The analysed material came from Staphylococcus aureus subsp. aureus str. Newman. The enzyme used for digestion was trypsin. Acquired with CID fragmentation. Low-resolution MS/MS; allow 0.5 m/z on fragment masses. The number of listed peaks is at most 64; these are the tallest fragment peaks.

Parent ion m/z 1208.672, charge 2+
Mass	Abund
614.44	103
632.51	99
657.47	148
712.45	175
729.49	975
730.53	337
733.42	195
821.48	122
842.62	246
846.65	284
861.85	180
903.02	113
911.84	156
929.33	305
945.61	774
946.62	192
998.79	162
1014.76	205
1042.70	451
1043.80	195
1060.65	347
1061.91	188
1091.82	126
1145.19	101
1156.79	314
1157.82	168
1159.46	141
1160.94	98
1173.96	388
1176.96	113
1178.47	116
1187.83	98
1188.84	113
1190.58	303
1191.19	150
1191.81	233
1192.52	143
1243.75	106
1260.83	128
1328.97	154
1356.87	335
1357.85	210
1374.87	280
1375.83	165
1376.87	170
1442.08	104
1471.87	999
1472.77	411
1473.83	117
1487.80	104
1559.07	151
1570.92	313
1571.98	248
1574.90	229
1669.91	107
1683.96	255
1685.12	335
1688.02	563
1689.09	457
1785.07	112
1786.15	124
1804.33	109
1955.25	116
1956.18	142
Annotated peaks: 632.51 is y6, 733.42 is y7 +T, 846.65 is y8 +L, 945.61 is y9 +V, 1060.65 is y10 +D, 1173.96 is y11 +I, 1260.83 is y12 +S, 1374.87 is y13 +N, 1487.80 is y14 +I, 1574.90 is y15 +S, 1688.02 is y16 +L, 614.44 is b6, 729.49 is b7 +D, 842.62 is b8 +L, 1042.70 is b10 +SI, 1156.79 is b11 +N, 1243.75 is b12 +S, 1356.87 is b13 +I, 1471.87 is b14 +D, 1570.92 is b15 +V, 1683.96 is b16 +L, 1785.07 is b17 +T, 1955.25 is b19 +GL, 712.45 is b7-NH3, 1014.76 is a10, 730.53 is b7 13C, 946.62 is y9 13C, 1043.80 is b10 13C, 1157.82 is b11 13C, 1375.83 is y13 13C, 1472.77 is b14 13C, 1571.98 is b15 13C, 1689.09 is y16 13C, 1786.15 is b17 13C, 1956.18 is b19 13C
First choice: RVSGITDLSINSIDVLTGLDTVK
Confidence: secure
Other contenders: none found
Mods: none; Chemical formula: C104H182N28O37; Intensity explained: 70%; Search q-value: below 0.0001; Organism: Staphylococcus aureus; Measured neutral mass: 2415.329 Da